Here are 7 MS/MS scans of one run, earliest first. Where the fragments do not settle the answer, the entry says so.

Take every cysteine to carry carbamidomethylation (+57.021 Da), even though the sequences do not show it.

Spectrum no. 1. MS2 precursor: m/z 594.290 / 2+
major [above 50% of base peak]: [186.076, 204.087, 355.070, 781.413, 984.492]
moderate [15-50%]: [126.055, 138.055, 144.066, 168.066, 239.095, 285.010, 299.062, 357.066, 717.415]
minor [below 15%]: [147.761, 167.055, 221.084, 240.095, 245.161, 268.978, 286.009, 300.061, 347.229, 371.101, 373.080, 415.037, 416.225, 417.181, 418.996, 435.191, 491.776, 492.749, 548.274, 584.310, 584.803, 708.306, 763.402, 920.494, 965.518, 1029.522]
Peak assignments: -
Leading candidate: unidentified

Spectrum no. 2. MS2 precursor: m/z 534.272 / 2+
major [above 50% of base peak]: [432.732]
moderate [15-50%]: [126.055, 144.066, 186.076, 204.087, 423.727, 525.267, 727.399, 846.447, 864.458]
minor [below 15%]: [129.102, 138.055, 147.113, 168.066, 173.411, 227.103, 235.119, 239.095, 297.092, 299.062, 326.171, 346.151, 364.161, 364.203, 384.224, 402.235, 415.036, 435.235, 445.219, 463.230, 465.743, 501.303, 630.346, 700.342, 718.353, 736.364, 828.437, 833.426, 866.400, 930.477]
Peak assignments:
147.113 → y1 +K
402.235 → y4 +PSA
501.303 → y5 +V
630.346 → y6 +E
727.399 → y7 +P
364.203 → y7++
235.119 → b2 +HP
364.161 → b3 +E
463.230 → b4 +V
718.353 → b7 +PSA
129.102 → y1-H2O
384.224 → y4-H2O
346.151 → b3-H2O
445.219 → b4-H2O
700.342 → b7-H2O
435.235 → a4
138.055 → HexNAc fragment
144.066 → HexNAc fragment
168.066 → HexNAc-2H2O
186.076 → HexNAc-H2O
204.087 → HexNAc
432.732 → Y0++
864.458 → Y0
227.103 → int(PE)
326.171 → int(PEV)
Leading candidate: HPEVPS[Glycan:O-HexNAc1]AK, probable, 90%
Modifications: O-linked sugar of composition HexNAc1 on S6; Chemical formula: C46H74N12O17; Calculated monoisotopic mass: 1066.5295 Da; Backbone bonds with an ion: 5 of 7; Residues whose order the peaks leave open: P5-A7

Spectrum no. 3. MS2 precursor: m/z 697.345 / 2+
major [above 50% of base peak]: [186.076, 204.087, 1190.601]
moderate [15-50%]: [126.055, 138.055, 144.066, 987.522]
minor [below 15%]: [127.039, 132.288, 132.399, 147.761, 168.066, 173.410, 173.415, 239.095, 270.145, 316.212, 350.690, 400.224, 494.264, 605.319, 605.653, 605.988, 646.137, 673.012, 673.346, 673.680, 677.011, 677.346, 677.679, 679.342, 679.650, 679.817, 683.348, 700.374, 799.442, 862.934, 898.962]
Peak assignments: -
Leading candidate: unknown

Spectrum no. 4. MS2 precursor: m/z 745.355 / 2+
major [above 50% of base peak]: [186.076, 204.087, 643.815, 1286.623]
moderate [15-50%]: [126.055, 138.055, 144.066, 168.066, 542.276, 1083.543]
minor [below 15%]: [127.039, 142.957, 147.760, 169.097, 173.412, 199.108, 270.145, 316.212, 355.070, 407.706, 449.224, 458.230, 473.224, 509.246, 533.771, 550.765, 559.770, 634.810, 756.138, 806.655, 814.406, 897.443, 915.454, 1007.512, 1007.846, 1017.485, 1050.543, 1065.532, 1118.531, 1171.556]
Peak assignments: -
Leading candidate: unidentified

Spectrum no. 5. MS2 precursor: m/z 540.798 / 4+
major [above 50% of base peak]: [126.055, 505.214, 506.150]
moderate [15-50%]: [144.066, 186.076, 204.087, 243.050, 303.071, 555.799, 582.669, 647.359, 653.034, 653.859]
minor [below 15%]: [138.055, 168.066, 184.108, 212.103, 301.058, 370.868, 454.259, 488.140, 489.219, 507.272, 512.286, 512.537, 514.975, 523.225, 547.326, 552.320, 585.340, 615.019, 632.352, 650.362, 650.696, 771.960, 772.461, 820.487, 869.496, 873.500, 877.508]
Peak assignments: -
Leading candidate: unassigned

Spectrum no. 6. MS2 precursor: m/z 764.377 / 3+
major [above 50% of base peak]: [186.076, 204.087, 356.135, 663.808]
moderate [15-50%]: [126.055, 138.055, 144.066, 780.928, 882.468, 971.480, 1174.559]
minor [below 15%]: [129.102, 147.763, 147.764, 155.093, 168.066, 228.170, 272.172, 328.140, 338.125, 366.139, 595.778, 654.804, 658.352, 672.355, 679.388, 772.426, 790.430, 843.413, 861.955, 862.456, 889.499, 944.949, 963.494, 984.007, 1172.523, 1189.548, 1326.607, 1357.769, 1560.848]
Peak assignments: -
Leading candidate: none found

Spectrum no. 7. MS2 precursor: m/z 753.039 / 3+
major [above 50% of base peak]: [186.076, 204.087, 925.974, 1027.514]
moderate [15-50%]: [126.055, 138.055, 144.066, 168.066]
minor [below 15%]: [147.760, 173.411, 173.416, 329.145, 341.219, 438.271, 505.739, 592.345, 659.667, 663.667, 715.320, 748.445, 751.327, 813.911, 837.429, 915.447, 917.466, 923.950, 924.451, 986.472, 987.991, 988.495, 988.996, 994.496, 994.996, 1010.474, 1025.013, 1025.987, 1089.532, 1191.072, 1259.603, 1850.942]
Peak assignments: -
Leading candidate: unassigned

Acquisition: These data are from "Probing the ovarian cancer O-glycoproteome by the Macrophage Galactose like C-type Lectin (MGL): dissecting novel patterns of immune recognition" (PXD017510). The biological source of the sample is Homo sapiens. The study probes the ovarian cancer O-glycoproteome for Tn-carrying glycopeptides that bind the dendritic cell lectin MGL, using lectin weak affinity chromatography with MGL or VVA on glycoengineered ovarian cancer cells (COSMC knockout SimpleCells) and tumor tissues. These runs are VVA-enriched glycopeptides from total cell lysate or secretome of two ovarian cancer cell lines. Experimental condition: strain: OVCAR-3; material: secretome (conditioned culture medium); genotype: COSMC knockout (SimpleCell); medium: RPMI 1640 with 10% fetal calf serum; health: ovarian cancer; extract: VVA lectin weak affinity chromatography Tn-glycopeptide enrichment. Digestion enzyme: trypsin. The fragmentation method was HCD, and the measurements were made on Orbitrap Fusion.